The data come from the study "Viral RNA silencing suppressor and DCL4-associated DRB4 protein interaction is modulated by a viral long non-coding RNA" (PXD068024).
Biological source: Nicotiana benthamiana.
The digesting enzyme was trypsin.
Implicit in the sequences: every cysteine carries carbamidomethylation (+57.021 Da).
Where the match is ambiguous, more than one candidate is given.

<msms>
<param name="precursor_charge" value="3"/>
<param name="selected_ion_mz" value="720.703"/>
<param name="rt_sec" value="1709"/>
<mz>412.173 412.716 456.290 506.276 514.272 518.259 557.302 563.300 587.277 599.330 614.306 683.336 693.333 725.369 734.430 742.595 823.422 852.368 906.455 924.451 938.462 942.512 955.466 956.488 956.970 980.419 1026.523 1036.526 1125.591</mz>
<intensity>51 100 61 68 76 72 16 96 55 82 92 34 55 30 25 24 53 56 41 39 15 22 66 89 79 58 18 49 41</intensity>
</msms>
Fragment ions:
y6 823.422
y7 938.462
y8 2+ 518.259
y16 2+ 955.466
b7 734.430
b9 1026.523
b10 1125.591
b10 2+ 563.300
y5-NH3 693.333
Top candidate: HLPVSTVYEVPDLEDKYR, highly likely, 90%
Modifications: none; Formula: C98H150N24O31; Calculated mass: 2159.0899 Da; Bond coverage: 6 of 17